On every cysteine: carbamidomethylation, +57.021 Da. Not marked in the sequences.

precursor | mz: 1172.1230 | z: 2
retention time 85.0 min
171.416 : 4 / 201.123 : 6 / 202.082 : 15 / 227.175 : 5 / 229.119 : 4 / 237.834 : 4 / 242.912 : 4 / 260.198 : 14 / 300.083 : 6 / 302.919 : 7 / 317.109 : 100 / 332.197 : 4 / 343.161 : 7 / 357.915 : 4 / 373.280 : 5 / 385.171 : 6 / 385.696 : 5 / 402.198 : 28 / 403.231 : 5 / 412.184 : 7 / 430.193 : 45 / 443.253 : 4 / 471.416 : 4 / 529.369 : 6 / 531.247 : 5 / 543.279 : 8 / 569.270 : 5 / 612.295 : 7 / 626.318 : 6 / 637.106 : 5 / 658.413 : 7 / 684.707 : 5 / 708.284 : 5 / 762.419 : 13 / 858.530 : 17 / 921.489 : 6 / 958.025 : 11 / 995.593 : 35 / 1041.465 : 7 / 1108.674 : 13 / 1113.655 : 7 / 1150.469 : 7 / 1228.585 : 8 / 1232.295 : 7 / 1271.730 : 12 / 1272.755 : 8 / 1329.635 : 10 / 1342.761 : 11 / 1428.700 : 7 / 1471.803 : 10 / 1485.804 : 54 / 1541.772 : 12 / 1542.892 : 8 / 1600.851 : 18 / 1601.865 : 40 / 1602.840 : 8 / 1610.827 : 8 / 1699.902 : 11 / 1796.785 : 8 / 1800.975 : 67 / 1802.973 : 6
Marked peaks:
int. TV 201.123
b(2) 202.082
int. II 227.175
int. DI 229.119
y(2) 260.198
b(3)-NH3 300.083
b(3) 317.109
int. NDI 343.161
y(3) 373.280
a(4) 402.198
b(4)-H2O 412.184
b(4) 430.193
int. DIIT 443.253
y(5) 529.369
b(5) 543.279
b(6)-H2O 626.318
y(6) 658.413
y(8) 858.530
y(9) 995.593
y(10) 1108.674
y(11) 1271.730
y(12) 1342.761
y(13) 1471.803
y(14) 1600.851
y(15) 1699.902
y(16) 1800.975
Putative IDs:
1. SNDIITVEEAYLHSIEGVIIK (0.99)
Molecular formula: C105H171N25O35; Calculated monoisotopic mass: 2342.2369 Da; Precursor error: -2.3 ppm; Share of listed intensity explained: 60%; Bond coverage: 16 of 20; Protein match: HEAT repeat domain-containing protein (FUT82_09015, A0A0B7GSG4); Residues: 36-56; Order not fixed by the main ion series: S1-N2, S14-I15, G17-V18, I20-K21

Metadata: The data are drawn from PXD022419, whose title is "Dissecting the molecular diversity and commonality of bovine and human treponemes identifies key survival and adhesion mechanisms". Recorded for this sample: organism: Treponema phagedenis; material: cell pellet. Digestion was done with trypsin. Instrument = Q Exactive.